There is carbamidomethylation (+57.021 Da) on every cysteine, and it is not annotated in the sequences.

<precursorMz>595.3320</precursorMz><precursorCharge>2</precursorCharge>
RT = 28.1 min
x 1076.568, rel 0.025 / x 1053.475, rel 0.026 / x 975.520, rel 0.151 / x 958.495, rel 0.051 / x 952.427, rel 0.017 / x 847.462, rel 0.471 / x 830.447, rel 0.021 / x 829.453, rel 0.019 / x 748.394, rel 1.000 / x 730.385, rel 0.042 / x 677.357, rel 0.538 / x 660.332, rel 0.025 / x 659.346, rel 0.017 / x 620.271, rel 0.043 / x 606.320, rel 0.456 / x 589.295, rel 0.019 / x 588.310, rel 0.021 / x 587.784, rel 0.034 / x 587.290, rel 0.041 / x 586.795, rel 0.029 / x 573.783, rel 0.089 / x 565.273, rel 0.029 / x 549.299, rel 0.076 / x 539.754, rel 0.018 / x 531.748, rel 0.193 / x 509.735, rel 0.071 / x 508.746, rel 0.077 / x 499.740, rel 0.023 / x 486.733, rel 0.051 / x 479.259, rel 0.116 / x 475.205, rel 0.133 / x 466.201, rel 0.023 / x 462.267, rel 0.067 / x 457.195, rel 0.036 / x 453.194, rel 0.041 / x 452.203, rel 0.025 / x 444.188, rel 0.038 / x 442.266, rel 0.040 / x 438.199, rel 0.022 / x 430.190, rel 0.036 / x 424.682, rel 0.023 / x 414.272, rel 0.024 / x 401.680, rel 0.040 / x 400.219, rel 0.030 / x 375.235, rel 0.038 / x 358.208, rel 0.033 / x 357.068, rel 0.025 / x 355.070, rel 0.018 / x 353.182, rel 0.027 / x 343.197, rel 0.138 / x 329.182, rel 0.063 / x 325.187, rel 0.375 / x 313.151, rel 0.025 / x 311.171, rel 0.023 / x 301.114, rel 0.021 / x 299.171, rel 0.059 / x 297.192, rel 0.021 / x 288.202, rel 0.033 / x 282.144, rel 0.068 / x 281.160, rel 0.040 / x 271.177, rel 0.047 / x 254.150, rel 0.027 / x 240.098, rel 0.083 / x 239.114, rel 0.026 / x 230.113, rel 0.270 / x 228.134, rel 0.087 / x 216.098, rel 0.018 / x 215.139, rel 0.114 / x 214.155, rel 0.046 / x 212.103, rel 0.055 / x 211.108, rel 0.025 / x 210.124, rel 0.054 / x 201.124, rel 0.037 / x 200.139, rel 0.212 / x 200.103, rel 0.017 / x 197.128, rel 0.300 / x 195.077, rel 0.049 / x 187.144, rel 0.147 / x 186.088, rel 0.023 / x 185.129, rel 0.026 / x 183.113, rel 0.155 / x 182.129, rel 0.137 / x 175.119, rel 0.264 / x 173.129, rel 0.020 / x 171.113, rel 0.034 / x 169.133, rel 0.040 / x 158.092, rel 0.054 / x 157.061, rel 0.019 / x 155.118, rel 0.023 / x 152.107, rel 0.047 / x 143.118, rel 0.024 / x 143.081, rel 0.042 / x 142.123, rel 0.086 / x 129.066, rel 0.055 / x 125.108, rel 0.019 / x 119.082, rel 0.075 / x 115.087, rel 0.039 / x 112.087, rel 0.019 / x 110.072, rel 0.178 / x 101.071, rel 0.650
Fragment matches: 175.119 y(1) +R; 288.202 y(2) +I; 375.235 y(3) +S; 462.267 y(4) +S; 549.299 y(5) +S; 606.320 y(6) +G; 677.357 y(7) +A; 748.394 y(8) +A; 847.462 y(9) +V; 975.520 y(10) +Q; 1076.568 y(11) +T; 215.139 b(2) +LT; 343.197 b(3) +Q; 442.266 b(4) +V; 158.092 y(1)-NH3; 271.177 y(2)-NH3; 358.208 y(3)-NH3; 588.310 y(6)-H2O; 589.295 y(6)-NH3; 659.346 y(7)-H2O; 660.332 y(7)-NH3; 730.385 y(8)-H2O; 829.453 y(9)-H2O; 958.495 y(10)-NH3; 479.259 y(10)-H2O^2; 197.128 b(2)-H2O; 325.187 b(3)-H2O; 187.144 a(2); 414.272 a(4); 115.087 int. AA-CO; 129.066 int. AG; 143.081 int. AA; 143.118 int. VA-CO; 171.113 int. VA; 173.129 int. SI-CO; 183.113 int. SI-H2O; 200.103 int. AAG; 200.139 int. QV-CO; 201.124 int. SI; 212.103 int. TQ-H2O; 216.098 int. AGS; 228.134 int. QV; 230.113 int. TQ; 299.171 int. QVA; 311.171 int. TQV-H2O; 329.182 int. TQV; 400.219 int. TQVA; 101.071 immonium Q; 112.087 immonium R-NH3
Top hit: LTQVAAGSSSIR
Assignment confidence: 99%
Modified residues: none | Formula: C49H88N16O18 | Cleavages seen: 11 of 11 | From protein: Phycobiliprotein ApcE (apcE, P28035) | Residues: 518-529 | Order not fixed by the main ion series: none

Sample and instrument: Derived from Synechococcus elongatus PCC 7942 = FACHB-805. The sample: strain: PCC 7942; material: isolated thylakoid membranes; genotype: wild type; medium: BG11; treatment: growth light (40 µmol photons m-2 s-1); time: 14 days. The digesting enzyme was trypsin. These spectra were measured on Q Exactive.